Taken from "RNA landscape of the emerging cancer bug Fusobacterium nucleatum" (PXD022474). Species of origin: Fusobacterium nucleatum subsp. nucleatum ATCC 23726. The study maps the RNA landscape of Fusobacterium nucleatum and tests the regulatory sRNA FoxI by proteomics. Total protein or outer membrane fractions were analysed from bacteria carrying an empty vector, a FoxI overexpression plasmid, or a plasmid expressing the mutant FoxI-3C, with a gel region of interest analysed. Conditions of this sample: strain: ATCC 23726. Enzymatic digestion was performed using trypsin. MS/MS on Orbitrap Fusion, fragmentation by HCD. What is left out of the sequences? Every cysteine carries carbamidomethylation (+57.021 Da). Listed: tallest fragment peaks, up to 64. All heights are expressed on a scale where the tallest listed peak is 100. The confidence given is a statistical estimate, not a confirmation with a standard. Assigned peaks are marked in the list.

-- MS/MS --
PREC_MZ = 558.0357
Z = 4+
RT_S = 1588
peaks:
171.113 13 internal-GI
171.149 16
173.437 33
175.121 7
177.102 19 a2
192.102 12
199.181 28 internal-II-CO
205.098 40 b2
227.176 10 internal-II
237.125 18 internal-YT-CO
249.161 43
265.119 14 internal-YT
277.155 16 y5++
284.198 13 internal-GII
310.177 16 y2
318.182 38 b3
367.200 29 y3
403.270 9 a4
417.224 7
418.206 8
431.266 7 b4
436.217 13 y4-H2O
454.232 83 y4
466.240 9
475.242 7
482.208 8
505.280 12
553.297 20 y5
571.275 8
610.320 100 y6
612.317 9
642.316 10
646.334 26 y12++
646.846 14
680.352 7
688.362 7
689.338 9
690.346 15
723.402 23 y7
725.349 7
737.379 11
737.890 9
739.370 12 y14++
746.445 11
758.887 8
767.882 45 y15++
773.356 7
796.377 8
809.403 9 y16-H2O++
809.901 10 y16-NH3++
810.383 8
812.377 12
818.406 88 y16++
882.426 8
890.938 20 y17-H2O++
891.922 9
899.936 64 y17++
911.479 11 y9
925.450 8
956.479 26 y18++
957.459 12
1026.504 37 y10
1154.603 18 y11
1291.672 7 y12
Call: FGIIYTGGEHKDSTLGVSGYK, 0.99
Modified residues: none
Molecular formula: C101H153N25O32
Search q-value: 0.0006
Measured neutral mass: 2228.114 Da